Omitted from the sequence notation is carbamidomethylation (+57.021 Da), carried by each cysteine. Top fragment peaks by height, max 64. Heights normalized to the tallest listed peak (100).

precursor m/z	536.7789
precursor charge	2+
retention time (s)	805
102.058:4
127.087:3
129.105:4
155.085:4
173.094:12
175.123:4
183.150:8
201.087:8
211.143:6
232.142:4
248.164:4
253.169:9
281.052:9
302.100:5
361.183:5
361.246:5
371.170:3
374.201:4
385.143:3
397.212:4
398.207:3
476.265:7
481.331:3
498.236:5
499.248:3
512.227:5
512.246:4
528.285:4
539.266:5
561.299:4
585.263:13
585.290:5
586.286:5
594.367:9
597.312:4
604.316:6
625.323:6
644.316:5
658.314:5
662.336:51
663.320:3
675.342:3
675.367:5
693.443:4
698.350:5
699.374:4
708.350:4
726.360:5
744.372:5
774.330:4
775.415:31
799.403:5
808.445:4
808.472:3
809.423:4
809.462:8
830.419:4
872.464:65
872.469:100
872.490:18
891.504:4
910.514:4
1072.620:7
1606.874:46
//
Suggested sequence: AEPLGEDLTK
Match confidence: secure, 99%
Also possible: none in contention
Elemental formula: C46H77N11O18
Share of listed intensity explained: 39%
Cleavages seen: 6 of 9
Peak assignments:
a(2) 173.094
b(2) 201.087
y(2) 248.164
int GED 302.100
y(3) 361.246
y(4) 476.265
int PLGEDL 625.323
y(6)-18 644.316
y(6) 662.336
y(7) 775.415
y(8) 872.469

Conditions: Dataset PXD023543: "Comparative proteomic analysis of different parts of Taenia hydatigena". The specimen is from Taenia hydatigena. Protease for the digest: trypsin. Instrument of acquisition: TripleTOF 5600.